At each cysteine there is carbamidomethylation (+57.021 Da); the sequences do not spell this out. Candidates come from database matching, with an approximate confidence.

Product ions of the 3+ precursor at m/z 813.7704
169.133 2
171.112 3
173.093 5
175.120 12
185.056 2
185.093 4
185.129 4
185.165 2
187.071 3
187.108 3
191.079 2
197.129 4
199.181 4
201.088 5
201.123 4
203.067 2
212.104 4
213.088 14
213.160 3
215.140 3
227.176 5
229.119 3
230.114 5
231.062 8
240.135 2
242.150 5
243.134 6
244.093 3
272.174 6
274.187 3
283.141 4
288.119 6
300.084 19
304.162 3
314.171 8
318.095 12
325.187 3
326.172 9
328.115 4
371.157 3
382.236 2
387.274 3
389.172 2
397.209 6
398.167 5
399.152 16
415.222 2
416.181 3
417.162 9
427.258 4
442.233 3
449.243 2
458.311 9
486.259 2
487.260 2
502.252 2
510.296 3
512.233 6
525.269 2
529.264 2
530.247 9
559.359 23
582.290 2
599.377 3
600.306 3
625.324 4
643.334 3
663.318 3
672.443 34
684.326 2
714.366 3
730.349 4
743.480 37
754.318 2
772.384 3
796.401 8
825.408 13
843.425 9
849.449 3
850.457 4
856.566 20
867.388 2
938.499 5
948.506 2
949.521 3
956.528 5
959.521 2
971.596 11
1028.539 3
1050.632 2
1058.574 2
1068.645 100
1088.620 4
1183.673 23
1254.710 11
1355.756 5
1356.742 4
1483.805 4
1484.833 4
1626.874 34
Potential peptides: {"DDSVLLEALGATADPDLALTALVR": "99%"}
PTMs: none
Precursor error: -0.4 ppm
Cleavages seen: 18 of 23
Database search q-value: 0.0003
Order taken from the database: E7-A11
Annotation: int LG 171.112, int AT 173.093, y1 175.120, int DP-CO 185.093, int AL 185.129, int VL-CO 185.165, int AD 187.071, int SV 187.108, int LT-H2O 197.129, int LL-CO 199.181, int EA 201.088, int DL-CO 201.123, a2 203.067, int GAT-H2O 212.104, int DP 213.088, int VL 213.160, int LT 215.140, int LL 227.176, int DL 229.119, int GAT 230.114, b2 231.062, int ALG 242.150, int LE 243.134, y2 274.187, int TAD 288.119, b3-H2O 300.084, int LEA 314.171, b3 318.095, int PDL 326.172, int DPD 328.115, y3 387.274, int PDLA 397.209, b4-H2O 399.152, int DSVL 415.222, b4 417.162, int LLEA 427.258, y4 458.311, a5 502.252, int PDLAL 510.296, b5-H2O 512.233, b5 530.247, y5 559.359, b6-H2O 625.324, b6 643.334, y6 672.443, y7 743.480, b8-H2O 825.408, y8 856.566, y9 971.596, y10-H2O 1050.632, y10 1068.645, y11 1183.673, y12 1254.710, y13 1355.756

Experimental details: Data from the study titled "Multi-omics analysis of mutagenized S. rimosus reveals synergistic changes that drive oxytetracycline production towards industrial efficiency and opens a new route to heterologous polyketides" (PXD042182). Organism of origin: Streptomyces rimosus subsp. rimosus. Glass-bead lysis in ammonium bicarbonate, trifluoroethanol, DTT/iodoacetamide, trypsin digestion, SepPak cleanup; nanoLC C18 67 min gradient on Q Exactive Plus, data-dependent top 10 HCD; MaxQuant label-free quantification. Recorded for this sample: material: cells. Digestion enzyme: trypsin. Fragment m/z values are singly charged equivalents where a charge could be assigned, and as recorded otherwise.